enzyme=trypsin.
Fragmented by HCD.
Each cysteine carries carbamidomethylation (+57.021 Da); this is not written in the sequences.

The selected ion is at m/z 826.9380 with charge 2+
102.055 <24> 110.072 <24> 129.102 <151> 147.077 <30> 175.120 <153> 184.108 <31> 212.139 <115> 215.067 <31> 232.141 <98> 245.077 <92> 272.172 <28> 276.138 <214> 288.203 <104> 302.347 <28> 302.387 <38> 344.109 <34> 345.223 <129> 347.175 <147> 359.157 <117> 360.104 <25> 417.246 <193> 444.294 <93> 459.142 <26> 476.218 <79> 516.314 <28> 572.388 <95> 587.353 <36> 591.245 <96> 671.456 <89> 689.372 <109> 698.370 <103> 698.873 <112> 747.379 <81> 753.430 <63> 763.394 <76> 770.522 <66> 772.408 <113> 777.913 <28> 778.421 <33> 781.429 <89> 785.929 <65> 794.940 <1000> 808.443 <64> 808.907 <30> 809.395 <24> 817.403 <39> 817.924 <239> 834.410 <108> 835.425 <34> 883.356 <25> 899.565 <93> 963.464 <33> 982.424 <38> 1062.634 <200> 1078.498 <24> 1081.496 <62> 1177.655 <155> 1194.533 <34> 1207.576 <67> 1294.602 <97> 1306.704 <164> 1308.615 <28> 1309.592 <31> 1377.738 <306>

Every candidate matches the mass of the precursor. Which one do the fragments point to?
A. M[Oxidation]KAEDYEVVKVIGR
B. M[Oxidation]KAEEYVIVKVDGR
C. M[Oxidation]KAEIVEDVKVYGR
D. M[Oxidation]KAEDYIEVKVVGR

It's A: M[Oxidation]KAEDYEVVKVIGR. Matches (b and y ions) = 21 for A, 10 for B, 11 for C and 13 for D.

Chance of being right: 99%
Explained peaks:
* 794.940 = prec-CH4SO++
* 1377.738 = y12
* 817.924 = prec-H2O++
* 276.138 = b2
* 1062.634 = y9
* 1306.704 = y11
* 1177.655 = y10
* 175.120 = y1
* 347.175 = b3
* 345.223 = y3
* 212.139 = b2-CH4SO
* 689.372 = y12++
* 232.141 = y2
* 591.245 = b5
* 572.388 = y5
* 899.565 = y8
* 444.294 = y4
* 245.077 = int(ED)
* 671.456 = y6
* 476.218 = b4
* 770.522 = y7
* 753.430 = y13++
* 1081.496 = b9
* 982.424 = b8
* 883.356 = b7
* 102.055 = imm. E